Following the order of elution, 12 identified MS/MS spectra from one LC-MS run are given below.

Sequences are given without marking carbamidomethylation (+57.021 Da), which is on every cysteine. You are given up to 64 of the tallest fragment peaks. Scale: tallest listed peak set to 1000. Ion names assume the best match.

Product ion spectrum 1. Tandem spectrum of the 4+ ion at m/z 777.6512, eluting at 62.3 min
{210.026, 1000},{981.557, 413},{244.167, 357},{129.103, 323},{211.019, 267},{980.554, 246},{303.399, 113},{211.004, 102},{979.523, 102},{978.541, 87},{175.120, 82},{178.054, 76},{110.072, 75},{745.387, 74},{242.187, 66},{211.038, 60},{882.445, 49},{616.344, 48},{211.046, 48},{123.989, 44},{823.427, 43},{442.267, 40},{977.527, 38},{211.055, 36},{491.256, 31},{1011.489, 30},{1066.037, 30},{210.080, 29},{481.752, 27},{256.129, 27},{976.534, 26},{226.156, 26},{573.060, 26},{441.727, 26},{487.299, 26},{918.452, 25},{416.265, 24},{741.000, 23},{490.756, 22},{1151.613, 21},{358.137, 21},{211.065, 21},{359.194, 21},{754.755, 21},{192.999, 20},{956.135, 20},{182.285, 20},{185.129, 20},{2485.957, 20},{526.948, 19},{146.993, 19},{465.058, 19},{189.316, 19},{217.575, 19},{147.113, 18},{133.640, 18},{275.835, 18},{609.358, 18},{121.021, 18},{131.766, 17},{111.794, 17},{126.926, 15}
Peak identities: 175.120: y1 +R, 416.265: y3 +IQ, 487.299: y4 +A, 616.344: y5 +E, 745.387: y6 +E, 882.445: y7 +H, 441.727: y7^2, 1011.489: y8 +E, 823.427: y13^2, 242.187: b2 +LK, 977.527: b8, 110.072: Imm-H
First choice: LKNDQIHQAEFHHQQIKEHEEAIQR via the M+1 peak - 0.90
Calculated monoisotopic mass: 3105.5493 Da; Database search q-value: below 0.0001; Protein match: ATP synthase F1 subunit epsilon (BcDNA:RE33866, Q0E8X8)

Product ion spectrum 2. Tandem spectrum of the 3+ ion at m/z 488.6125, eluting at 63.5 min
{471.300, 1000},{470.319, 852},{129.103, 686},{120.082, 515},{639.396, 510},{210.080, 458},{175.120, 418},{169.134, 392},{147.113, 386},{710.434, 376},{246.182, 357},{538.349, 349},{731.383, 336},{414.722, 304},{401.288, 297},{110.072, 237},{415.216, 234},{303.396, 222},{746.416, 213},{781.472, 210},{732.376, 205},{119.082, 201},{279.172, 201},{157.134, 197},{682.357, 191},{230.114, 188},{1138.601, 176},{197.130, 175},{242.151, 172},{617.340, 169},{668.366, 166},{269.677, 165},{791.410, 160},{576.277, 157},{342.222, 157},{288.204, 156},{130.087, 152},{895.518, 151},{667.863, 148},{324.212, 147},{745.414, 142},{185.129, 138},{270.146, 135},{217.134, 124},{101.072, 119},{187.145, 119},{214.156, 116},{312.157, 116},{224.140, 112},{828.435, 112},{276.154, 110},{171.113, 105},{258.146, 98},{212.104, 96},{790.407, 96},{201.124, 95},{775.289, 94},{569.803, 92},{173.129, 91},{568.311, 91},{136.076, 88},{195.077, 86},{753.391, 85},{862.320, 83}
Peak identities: 175.120: y1 +R, 288.204: y2 +I, 401.288: y3 +L, 538.349: y4 +H, 269.677: y4^2, 639.396: y5 +T, 710.434: y6 +A, 781.472: y7 +A, 895.518: y8 +N, 1138.601: y10 +DQ, 569.803: y10^2, 667.863: y12^2 +PV, 568.311: b5, 682.357: b6 +N, 753.391: b7 +A, 312.157: int. PVD, 101.072: Imm-Q, 110.072: Imm-H, 668.366: y12^2+i
First choice: KPVDQNAATHLIR via the M+1 peak - 0.99
Calculated monoisotopic mass: 1461.8052 Da; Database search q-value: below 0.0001; Protein match: GM14286p (Pdp, Q9W3Q1)

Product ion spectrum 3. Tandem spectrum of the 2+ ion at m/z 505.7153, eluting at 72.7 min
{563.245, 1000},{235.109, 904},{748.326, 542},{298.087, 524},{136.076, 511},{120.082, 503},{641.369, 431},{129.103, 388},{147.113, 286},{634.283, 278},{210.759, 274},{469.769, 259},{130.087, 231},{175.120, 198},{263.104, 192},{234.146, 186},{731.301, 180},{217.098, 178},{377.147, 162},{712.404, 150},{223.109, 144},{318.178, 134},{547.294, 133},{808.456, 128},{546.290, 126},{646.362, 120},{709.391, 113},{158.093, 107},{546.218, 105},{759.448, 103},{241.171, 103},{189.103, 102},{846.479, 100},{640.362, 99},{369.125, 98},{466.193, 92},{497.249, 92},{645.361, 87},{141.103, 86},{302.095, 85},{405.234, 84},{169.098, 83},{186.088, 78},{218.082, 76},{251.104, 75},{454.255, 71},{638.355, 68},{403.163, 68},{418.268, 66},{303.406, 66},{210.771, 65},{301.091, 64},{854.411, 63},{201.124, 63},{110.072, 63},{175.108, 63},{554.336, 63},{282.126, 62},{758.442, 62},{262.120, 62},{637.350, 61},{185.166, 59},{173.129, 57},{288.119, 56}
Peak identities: 175.120: y1 +R, 466.193: y3 +MC, 563.245: y4 +P, 282.126: y4^2, 634.283: y5 +A, 748.326: y6 +N, 263.104: b2 +N(+0.98)F, 377.147: b3 +N, 158.093: y1-NH3, 546.218: y4-NH3, 731.301: y6-NH3, 235.109: a2, 120.082: Imm-F
First choice: N(+0.98)FNAPMCR - 0.98
Calculated monoisotopic mass: 1009.4110 Da; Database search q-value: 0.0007

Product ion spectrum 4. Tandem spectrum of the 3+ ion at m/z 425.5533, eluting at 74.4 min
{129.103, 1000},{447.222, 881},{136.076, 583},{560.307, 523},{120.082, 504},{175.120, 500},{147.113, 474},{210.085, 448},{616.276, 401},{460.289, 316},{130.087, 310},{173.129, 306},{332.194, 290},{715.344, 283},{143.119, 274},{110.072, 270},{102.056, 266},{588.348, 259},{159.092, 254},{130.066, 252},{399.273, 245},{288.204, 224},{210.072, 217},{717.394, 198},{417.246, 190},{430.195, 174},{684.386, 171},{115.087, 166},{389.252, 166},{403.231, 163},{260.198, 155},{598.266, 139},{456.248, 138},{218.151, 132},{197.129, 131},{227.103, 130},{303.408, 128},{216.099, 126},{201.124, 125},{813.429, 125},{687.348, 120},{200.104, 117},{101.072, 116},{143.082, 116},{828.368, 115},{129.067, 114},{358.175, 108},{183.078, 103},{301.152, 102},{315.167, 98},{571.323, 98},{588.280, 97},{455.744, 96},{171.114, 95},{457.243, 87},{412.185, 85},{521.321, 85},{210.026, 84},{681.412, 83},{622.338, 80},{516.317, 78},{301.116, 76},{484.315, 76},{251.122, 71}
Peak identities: 147.113: y1 +K, 332.194: y3 +GQ, 447.222: y4 +N(+0.98), 560.307: y5 +I, 301.152: b3 +KGD, 430.195: b4 +E, 616.276: b5 +W, 715.344: b6 +V, 358.175: b6^2, 129.103: y1-H2O, 130.087: y1-NH3, 315.167: y3-NH3, 412.185: b4-H2O, 598.266: b5-H2O, 588.280: a5, 687.348: a6, 301.116: int. N(+0.98)GQ, 101.072: Imm-Q, 102.056: Imm-E, 159.092: Imm-W
First choice: KGDEWVIN(+0.98)GQK - 0.99
Calculated monoisotopic mass: 1273.6303 Da; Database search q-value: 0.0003; Protein match: Medium-chain specific acyl-CoA dehydrogenase, mitochondrial (Mcad, Q9VSA3)

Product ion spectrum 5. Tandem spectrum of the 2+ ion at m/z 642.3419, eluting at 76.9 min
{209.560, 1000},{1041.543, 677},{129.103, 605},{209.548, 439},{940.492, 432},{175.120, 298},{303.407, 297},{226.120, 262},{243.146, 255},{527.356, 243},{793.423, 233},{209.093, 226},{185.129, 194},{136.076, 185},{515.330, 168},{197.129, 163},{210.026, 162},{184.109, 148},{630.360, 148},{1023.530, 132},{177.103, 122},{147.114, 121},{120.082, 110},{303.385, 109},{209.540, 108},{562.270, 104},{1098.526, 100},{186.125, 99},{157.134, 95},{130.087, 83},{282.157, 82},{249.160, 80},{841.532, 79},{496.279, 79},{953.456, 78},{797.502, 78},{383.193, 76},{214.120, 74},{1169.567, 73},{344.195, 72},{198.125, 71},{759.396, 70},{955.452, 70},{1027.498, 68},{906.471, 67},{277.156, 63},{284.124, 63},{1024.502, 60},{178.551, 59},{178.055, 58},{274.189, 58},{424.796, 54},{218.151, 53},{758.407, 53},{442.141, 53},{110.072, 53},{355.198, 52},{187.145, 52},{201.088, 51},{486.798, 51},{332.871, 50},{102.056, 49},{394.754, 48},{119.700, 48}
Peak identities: 175.120: y1 +R, 274.189: y2 +V, 515.330: y5 +AAV, 630.360: y6 +D, 793.423: y7 +Y, 940.492: y8 +F, 1041.543: y9 +T, 243.146: b2 +NK, 344.195: b3 +T, 1023.530: y9-H2O, 226.120: b2-NH3, 120.082: Imm-F, 136.076: Imm-Y
First choice: NKTFYDAAVVR - 0.99
Calculated monoisotopic mass: 1282.6670 Da; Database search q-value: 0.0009; Protein match: ATP synthase F(1) complex subunit delta, mitochondrial (ATPsyndelta, Q9W2X6)

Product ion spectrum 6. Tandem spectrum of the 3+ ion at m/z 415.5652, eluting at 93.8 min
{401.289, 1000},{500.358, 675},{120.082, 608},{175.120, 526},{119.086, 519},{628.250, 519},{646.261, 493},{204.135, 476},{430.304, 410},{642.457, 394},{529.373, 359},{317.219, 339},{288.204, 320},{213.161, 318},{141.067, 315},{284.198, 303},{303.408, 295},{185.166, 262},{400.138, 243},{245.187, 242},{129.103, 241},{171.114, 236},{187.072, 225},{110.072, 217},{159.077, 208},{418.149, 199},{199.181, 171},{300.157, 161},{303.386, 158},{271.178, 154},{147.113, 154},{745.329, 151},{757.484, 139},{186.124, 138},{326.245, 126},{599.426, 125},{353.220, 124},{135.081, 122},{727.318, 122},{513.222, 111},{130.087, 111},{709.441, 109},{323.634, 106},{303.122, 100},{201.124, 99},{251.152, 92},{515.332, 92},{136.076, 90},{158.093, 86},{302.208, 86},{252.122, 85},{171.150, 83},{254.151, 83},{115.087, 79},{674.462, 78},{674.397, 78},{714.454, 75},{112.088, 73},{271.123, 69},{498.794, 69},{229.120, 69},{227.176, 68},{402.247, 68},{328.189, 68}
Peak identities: 175.120: y1 +R, 288.204: y2 +I, 401.289: y3 +L, 500.358: y4 +V, 599.426: y5 +V, 714.454: y6 +D, 303.122: b2 +(+27.99)-HH, 418.149: b3 +D, 646.261: b5 +ID, 323.634: b5^2, 745.329: b6 +V, 158.093: y1-NH3, 271.178: y2-NH3, 400.138: b3-H2O, 513.222: b4-H2O, 628.250: b5-H2O, 727.318: b6-H2O, 326.245: int. VLI, 328.189: int. IDV, 110.072: Imm-H, 112.088: Imm-R-NH3
First choice: (+27.99)-HHDIDVVLIR - 0.90
Calculated monoisotopic mass: 1243.6673 Da; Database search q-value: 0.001; Protein match: Isocitrate dehydrogenase (NAD(+)) 3 non-catalytic subunit gamma, isoform A (Idh3g, Q8MT18)

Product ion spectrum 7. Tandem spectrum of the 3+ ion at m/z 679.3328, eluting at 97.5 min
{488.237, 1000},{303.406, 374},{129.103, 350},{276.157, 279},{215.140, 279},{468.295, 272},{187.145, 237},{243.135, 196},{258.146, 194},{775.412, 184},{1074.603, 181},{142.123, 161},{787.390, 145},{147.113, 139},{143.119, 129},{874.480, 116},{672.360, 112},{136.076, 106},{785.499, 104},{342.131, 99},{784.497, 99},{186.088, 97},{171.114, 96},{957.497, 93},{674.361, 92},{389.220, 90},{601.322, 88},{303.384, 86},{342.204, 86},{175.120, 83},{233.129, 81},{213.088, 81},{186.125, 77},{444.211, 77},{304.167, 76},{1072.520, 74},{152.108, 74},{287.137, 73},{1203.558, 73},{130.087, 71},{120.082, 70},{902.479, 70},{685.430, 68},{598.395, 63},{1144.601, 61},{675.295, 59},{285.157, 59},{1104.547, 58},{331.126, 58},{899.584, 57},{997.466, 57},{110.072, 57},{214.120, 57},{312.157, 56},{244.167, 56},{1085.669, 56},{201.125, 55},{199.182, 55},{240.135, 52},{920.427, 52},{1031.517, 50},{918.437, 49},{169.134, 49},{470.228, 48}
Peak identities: 147.113: y1 +K, 276.157: y2 +E, 488.237: y4 +PD, 601.322: y5 +I, 672.360: y6 +A, 787.390: y7 +D, 957.497: y9 +GL, 1072.520: y10 +N(+0.98), 1203.558: y11 +M, 215.140: b2 +LT, 444.211: b4 +DN, 129.103: y1-H2O, 130.087: y1-NH3, 258.146: y2-H2O, 470.228: y4-H2O, 312.157: b3-H2O, 187.145: a2, 331.126: int. TDN, 342.131: int. PDE, 389.220: int. PYK, 136.076: Imm-Y
First choice: LTDNPYKMN(+0.98)GLDAIPDEK via the M+1 peak - 0.90
Calculated monoisotopic mass: 2033.9616 Da

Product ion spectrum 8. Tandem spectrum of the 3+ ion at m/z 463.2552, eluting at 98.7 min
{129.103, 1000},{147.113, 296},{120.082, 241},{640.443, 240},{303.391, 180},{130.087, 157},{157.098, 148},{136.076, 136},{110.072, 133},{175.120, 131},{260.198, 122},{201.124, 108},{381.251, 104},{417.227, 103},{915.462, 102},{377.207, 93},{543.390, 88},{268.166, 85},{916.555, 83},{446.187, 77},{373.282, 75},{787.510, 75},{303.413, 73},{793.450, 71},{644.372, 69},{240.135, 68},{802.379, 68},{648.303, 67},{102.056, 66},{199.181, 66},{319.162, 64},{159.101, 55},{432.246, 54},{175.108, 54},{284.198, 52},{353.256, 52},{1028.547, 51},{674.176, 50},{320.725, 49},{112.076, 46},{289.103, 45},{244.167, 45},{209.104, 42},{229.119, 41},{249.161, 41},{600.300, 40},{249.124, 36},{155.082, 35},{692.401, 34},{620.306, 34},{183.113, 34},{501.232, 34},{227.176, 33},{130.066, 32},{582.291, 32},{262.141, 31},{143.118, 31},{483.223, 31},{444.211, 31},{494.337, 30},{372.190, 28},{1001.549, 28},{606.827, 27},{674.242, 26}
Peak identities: 147.113: y1 +K, 262.141: y2 +D, 319.162: y3 +G, 432.246: y4 +L, 692.401: y6 +FL, 793.450: y7 +T, 1001.549: y9 +AH, 157.098: b2 +GV, 130.087: y1-NH3, 129.103: a2, 199.181: int. LL-CO, 201.124: int. VE-CO, 209.104: int. AH, 227.176: int. LL, 229.119: int. VE, 249.124: int. TF, 284.198: int. LLG, 102.056: Imm-E, 110.072: Imm-H, 120.082: Imm-F
First choice: GVEVAHTFLLGDK via the M+2 peak - 0.99
Calculated monoisotopic mass: 1384.7351 Da; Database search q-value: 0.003; Protein match: Probable proline--tRNA ligase, mitochondrial (ProRS-m, Q86P96)

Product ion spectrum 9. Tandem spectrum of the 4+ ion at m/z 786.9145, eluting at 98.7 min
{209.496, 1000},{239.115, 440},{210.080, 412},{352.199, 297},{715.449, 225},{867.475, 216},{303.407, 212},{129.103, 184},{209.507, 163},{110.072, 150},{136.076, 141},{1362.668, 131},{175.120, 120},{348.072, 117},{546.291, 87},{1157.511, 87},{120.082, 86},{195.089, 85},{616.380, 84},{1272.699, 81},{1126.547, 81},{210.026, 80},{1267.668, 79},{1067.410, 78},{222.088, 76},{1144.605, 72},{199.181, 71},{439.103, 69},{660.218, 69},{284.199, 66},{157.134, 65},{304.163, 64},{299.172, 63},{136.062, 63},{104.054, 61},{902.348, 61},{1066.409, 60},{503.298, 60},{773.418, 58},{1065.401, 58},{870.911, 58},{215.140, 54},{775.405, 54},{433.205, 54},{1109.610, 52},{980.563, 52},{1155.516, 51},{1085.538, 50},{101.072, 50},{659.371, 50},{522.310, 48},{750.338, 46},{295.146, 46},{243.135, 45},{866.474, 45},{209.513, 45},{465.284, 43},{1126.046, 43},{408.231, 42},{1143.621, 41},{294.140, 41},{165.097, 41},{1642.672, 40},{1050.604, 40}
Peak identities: 175.120: y1 +R, 503.298: y4 +INT, 616.380: y5 +L, 715.449: y6 +V, 870.911: y15^2, 1126.046: y19^2, 239.115: b2 +TH, 352.199: b3 +L, 465.284: b4 +L, 522.310: b5 +G, 284.199: int. LLG, 299.172: int. GLQ, 101.072: Imm-Q, 104.054: Imm-M, 110.072: Imm-H, 136.076: Imm-Y, 1126.547: y19^2+i
First choice: THLLGLQKPIYHPMNDCGDHVVLINTR via the M+3 peak - 0.90
Calculated monoisotopic mass: 3140.6012 Da; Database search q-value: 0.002; Protein match: Large ribosomal subunit protein uL13m (mRpL13, Q9VJ38)

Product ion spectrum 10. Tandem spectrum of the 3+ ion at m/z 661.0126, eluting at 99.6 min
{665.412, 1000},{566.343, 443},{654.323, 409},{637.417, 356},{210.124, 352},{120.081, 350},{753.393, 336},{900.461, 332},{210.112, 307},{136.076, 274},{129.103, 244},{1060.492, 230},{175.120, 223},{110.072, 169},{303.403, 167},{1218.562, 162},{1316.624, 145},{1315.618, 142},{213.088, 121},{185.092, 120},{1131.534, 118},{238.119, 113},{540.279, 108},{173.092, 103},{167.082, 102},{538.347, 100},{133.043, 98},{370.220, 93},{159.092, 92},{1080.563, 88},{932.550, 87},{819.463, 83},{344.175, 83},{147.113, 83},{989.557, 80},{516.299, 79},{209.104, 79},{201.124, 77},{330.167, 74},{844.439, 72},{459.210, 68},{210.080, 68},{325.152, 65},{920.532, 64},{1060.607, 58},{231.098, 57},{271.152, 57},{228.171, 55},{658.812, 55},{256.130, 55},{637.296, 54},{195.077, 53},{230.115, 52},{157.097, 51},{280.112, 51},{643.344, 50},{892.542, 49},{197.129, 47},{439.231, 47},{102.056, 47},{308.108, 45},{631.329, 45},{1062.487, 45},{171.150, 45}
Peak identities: 175.120: y1 +R, 439.231: y3 +YT, 540.279: y4 +T, 654.323: y5 +N, 753.393: y6 +V, 900.461: y7 +F, 1060.492: y8 +C, 1131.534: y9 +A, 1218.562: y10 +S, 1315.618: y11 +P, 271.152: b2 +NR, 370.220: b3 +V, 566.343: b5 +PV, 665.412: b6 +V, 920.532: b9 +PSA, 1080.563: b10 +C, 637.296: y5-NH3, 538.347: a5, 637.417: a6, 892.542: a9, 157.097: int. PS-CO, 167.082: int. PS-H2O, 185.092: int. PS, 197.129: int. VP, 238.119: int. PSA-H2O, 256.130: int. PSA, 280.112: int. CF-CO, 308.108: int. CF, 120.081: Imm-F, 133.043: Imm-C(cam), 136.076: Imm-Y, 1316.624: y11+i
First choice: NRVPVVPSACFVNTYTR via the M+1 peak - 0.99
Calculated monoisotopic mass: 1979.0047 Da; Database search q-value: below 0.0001; Protein match: RE66761p (Tom70, Q8MT29)

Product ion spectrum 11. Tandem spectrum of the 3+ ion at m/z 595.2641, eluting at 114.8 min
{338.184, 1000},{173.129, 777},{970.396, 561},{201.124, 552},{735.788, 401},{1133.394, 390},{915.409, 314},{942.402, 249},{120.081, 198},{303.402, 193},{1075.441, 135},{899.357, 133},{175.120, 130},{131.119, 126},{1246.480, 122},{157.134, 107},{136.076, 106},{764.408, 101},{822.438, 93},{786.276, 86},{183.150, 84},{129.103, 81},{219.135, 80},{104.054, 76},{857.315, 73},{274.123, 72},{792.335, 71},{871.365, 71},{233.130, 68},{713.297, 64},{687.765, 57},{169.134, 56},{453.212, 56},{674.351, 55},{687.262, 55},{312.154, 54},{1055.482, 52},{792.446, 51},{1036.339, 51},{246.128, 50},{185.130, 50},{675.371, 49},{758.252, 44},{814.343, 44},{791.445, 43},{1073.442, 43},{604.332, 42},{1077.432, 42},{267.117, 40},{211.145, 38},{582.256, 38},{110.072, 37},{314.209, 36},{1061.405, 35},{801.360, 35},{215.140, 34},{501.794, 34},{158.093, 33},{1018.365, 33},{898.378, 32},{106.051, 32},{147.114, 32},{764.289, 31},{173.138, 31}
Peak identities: 175.120: y1 +R, 338.184: y2 +Y, 453.212: y3 +D, 582.256: y4 +E, 713.297: y5 +M, 814.343: y6 +T, 1073.442: y8 +QM, 687.262: y10^2 +YD(+21.98), 735.788: y11^2 +P, 792.335: y12^2 +L, 201.124: b2 +SL, 314.209: b3 +L, 158.093: y1-NH3, 173.129: a2, 183.150: int. LP-CO, 211.145: int. LP, 104.054: Imm-M, 136.076: Imm-Y, 687.765: y10^2+i
First choice: SLLPYDQMTMEDYR with a sodium ion in place of a proton (+21.982 Da); the site is not settled - 0.90
Protein match: ATP synthase subunit d, mitochondrial (ATPsynD, Q24251)

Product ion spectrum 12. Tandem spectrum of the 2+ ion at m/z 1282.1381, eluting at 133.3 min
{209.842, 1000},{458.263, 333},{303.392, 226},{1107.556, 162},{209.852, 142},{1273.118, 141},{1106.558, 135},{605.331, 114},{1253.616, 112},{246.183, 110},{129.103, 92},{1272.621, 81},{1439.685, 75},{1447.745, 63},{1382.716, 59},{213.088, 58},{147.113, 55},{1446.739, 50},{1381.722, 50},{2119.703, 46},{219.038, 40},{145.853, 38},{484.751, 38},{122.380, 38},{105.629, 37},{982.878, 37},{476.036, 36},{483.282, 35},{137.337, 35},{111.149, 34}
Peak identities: 147.113: y1 +K, 246.183: y2 +V, 458.263: y4 +PD, 605.331: y5 +F, 1106.558: y9, 1253.616: y10 +F, 1381.722: y11 +K, 129.103: y1-H2O, 1272.621: precursor-NH3^2, 1107.556: y9+i, 1273.118: precursor-NH3^2+i, 1382.716: y11+i
First choice: QFGSDGKTDMLKFPEFQFPDVK via the M+2 peak - 0.90
Calculated monoisotopic mass: 2560.2308 Da; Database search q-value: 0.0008; Protein match: ATP synthase-coupling factor 6, mitochondrial (ATPsynCF6, Q24407)

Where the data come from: The sample was prepared from Drosophila melanogaster. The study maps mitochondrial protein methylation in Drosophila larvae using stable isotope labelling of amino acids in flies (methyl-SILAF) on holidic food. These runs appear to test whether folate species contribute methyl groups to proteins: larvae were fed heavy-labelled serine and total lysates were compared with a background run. Digest: trypsin. Ions fragmented via HCD.